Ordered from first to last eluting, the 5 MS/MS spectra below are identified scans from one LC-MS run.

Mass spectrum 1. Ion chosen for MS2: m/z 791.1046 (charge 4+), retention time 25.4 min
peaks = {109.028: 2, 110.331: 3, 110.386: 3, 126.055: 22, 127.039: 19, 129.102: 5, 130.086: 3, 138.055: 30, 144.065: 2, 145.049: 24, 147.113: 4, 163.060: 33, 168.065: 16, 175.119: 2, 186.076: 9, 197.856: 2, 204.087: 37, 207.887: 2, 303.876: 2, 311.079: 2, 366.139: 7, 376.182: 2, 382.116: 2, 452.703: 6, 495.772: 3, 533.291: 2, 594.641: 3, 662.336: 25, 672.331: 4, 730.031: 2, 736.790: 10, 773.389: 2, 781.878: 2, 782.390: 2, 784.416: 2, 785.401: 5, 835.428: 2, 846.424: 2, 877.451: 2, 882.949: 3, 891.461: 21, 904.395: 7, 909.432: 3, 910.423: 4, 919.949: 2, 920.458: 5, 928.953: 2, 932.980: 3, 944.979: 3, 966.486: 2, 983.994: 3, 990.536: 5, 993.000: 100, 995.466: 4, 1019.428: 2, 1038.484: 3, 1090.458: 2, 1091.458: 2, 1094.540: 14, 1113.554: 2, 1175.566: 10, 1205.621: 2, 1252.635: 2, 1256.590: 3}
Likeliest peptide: TN(+1378.48)VSKFDLPNREAYK picked at isotope +1
Chance of being right: 0.90
Modifications: an N-glycan of composition HexNAc2Hex6 on N2
Elemental formula: C131H210N24O65
Calculated monoisotopic mass: 3159.3865 Da
Backbone bonds with an ion: 4 of 14
Residues whose order the peaks leave open: T1-K5, F6-D7, P9-Y14
Fragment ions:
  993.000 Y1++
  204.087 HexNAc
  138.055 HexNAc fragment
  662.336 Y1+++
  891.461 Y0++
  168.065 HexNAc-2H2O
  1094.540 Y2++
  1175.566 Y3++
  186.076 HexNAc-H2O
  366.139 HexHexNAc
  990.536 y_8
  129.102 y_1-H2O
  147.113 y_1
  495.772 y_8++
  594.641 Y0+++
  130.086 y_1-NH3
  1256.590 Y4++
  877.451 y_7
  730.031 Y2+++
  144.065 HexNAc fragment
  1252.635 y_10

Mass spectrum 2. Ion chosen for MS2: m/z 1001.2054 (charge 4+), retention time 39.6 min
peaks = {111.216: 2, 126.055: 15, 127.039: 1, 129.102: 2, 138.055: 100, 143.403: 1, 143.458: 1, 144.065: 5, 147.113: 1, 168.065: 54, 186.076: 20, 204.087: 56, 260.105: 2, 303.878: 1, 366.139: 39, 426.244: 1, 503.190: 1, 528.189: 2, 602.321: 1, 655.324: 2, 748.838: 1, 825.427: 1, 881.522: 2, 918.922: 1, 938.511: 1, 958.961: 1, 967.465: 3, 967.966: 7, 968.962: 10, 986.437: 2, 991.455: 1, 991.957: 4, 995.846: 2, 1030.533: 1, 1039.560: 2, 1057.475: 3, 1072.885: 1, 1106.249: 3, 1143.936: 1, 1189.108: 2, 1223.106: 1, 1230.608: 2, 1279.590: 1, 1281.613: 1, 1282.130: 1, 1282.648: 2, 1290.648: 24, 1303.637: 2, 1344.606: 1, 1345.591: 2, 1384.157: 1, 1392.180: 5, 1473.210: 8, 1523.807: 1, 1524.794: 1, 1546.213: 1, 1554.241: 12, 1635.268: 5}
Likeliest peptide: VC(+57.02)QDC(+57.02)PLLAPLN(+1622.58)DTRVVHAAK picked at isotope +2
Chance of being right: 0.90
Modifications: carbamidomethylation on C2, carbamidomethylation on C5 and an N-glycan of composition HexNAc4Hex5 on N12
Elemental formula: C163H271N35O76S2
Calculated monoisotopic mass: 3998.7858 Da
Backbone bonds with an ion: 7 of 20
Residues whose order the peaks leave open: V1-C2, Q3-D4, C5-L8, P10-D13, T14-V17, H18-A20
Fragment ions:
  138.055 HexNAc fragment
  204.087 HexNAc
  168.065 HexNAc-2H2O
  366.139 HexHexNAc
  1290.648 Y1++
  186.076 HexNAc-H2O
  1554.241 Y4++
  1473.210 Y3++
  967.966 b_17-NH3++
  144.065 HexNAc fragment
  1392.180 Y2++
  1635.268 Y5++
  1057.475 b_9
  1189.108 Y0++
  129.102 y_1-H2O
  881.522 y_8
  528.189 Hex2HexNAc
  986.437 b_8
  260.105 b_2
  426.244 y_4
  147.113 y_1
  503.190 b_4

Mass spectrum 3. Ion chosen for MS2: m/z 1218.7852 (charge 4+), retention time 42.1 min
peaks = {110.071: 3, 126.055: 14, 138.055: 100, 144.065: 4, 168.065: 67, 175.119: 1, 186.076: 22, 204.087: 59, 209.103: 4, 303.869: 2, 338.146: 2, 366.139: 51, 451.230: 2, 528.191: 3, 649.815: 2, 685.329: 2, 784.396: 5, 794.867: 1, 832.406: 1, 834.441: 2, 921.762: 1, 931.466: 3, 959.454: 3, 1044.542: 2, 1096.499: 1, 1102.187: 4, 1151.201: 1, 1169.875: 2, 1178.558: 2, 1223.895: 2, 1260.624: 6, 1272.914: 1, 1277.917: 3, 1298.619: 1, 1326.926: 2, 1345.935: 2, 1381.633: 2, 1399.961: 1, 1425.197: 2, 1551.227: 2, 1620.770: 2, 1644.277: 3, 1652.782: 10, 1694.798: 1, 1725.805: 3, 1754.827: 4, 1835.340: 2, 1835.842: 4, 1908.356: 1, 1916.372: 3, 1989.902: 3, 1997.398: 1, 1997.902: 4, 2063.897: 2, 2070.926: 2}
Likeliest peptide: HAELSFVFLTDGVTGN(+1768.64)DSLHESAHSM(+15.99)RK picked at isotope +2
Chance of being right: 0.90
Modifications: an N-glycan of composition HexNAc4Hex5Fuc1 on N16 and oxidation on M26
Elemental formula: C201H317N43O94S
Calculated monoisotopic mass: 4869.1068 Da
Backbone bonds with an ion: 10 of 27
Residues whose order the peaks leave open: H1-A2, S5-F6, T10-D11, G12-D17, S18-E21, S22-K28
Fragment ions:
  138.055 HexNAc fragment
  168.065 HexNAc-2H2O
  204.087 HexNAc
  366.139 HexHexNAc
  186.076 HexNAc-H2O
  1652.782 Y1++
  1260.624 b_11
  784.396 b_7
  209.103 b_2
  144.065 HexNAc fragment
  1835.842 Y3++ M+1
  1997.902 Y5++ M+1
  1102.187 Y1+++
  1277.917 Y4+++
  931.466 b_8
  1916.372 Y4++
  1725.805 Y1+Fuc++
  528.191 Hex2HexNAc
  110.071 imm(H)
  1169.875 Y2+++
  1223.895 Y3+++
  685.329 b_6
  649.815 y_11++
  1044.542 b_9
  451.230 b_4
  1551.227 Y0++
  1835.340 Y3++
  338.146 b_3
  1298.619 y_11
  832.406 y_7
  1997.398 Y5++

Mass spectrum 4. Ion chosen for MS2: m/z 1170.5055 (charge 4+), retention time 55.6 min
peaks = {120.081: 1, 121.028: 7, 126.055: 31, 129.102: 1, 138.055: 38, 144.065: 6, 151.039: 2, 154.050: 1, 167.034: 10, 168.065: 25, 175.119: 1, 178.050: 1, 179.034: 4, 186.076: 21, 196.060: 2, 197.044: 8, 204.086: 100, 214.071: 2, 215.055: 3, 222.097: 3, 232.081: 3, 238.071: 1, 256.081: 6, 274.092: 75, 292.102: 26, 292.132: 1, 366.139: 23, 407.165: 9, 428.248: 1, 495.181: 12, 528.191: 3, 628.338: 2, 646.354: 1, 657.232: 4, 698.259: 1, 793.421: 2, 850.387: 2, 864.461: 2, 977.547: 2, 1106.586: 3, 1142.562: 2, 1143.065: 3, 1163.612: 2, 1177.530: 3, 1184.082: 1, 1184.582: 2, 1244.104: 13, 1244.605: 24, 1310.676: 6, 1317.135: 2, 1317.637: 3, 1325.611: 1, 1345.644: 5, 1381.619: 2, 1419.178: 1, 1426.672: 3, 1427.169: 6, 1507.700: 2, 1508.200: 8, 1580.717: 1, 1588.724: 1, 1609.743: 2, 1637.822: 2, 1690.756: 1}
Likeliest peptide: AKLDAFFALEGFPTEPNSSSR carrying about 2394 Da of N-glycan of unsettled composition, taking the precursor as the M+1 isotope peak
Chance of being right: 0.90
Fragment ions:
  204.086 HexNAc
  138.055 HexNAc fragment
  168.065 HexNAc-2H2O
  1244.605 Y1++ M+1
  366.139 HexHexNAc
  186.076 HexNAc-H2O
  1244.104 Y1++
  1508.200 Y4++ M+1
  144.065 HexNAc fragment
  1310.676 b_12
  1427.169 Y3++ M+1
  1345.644 Y2++
  1106.586 b_10
  1426.672 Y3++
  528.191 Hex2HexNAc
  1143.065 Y0++ M+1
  1507.700 Y4++
  1637.822 b_15
  977.547 b_9
  864.461 b_8
  793.421 b_7
  1163.612 b_11
  1142.562 Y0++
  628.338 b_6-H2O
  428.248 b_4
  1588.724 Y5++
  120.081 imm(F)
  175.119 y_1
  646.354 b_6

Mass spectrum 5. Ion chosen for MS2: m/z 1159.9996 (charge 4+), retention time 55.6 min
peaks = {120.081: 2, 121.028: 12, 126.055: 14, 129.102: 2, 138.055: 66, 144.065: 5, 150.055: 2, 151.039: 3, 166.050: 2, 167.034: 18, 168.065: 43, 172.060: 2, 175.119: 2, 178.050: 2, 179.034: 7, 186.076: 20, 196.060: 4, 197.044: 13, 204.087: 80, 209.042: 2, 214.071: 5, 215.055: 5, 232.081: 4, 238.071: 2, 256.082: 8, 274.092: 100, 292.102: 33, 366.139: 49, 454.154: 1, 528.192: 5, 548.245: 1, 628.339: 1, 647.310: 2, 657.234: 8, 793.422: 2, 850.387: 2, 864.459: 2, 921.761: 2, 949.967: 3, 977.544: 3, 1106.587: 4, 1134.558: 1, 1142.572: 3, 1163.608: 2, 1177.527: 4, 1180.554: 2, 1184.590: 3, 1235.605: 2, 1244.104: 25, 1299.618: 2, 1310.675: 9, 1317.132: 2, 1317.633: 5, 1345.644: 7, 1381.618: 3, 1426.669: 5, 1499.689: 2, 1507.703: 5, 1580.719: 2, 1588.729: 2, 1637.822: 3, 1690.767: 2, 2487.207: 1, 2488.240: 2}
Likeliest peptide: AKLDAFFALEGFPTEPN(+2350.83)SSSR picked at isotope +2
Chance of being right: 0.90
Modifications: an N-glycan of composition HexNAc4Hex5Fuc1NeuAc2 on N17
Elemental formula: C193H300N32O98
Calculated monoisotopic mass: 4633.9475 Da
Backbone bonds with an ion: 8 of 20
Residues whose order the peaks leave open: A1-F7, P13-E15, P16-S20
Fragment ions:
  274.092 NeuAc-H2O
  204.087 HexNAc
  138.055 HexNAc fragment
  366.139 HexHexNAc
  168.065 HexNAc-2H2O
  292.102 NeuAc
  1244.104 Y1++
  186.076 HexNAc-H2O
  1310.675 b_12
  657.234 HexHexNAcNeuAc
  1345.644 Y2++
  1507.703 Y4++
  144.065 HexNAc fragment
  1317.633 Y1+Fuc++ M+1
  1426.669 Y3++
  528.192 Hex2HexNAc
  1106.587 b_10
  1142.572 Y0++
  1637.822 b_15
  977.544 b_9
  1317.132 Y1+Fuc++
  1588.729 Y5++
  647.310 y_6
  864.459 b_8
  120.081 imm(F)
  1163.608 b_11
  793.422 b_7
  175.119 y_1
  2487.207 Y1
  628.339 b_6-H2O

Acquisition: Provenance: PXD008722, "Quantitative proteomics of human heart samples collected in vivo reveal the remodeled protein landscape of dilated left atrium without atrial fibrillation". The sample originates from Homo sapiens. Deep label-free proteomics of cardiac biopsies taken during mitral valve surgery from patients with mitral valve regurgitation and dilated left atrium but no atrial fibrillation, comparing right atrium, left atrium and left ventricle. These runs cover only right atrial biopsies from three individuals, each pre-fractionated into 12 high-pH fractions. Tissue homogenized, TCA precipitated, reduced/alkylated, Lys-C/trypsin in-solution digest, C18 SepPak desalting, high-pH reversed-phase prefractionation into 12 fractions; nano-LC C18 1 h gradient, Q Exactive HF, positive ESI, data-dependent Top12 HCD. The enzyme used for digestion was trypsin. Fragmentation used: HCD.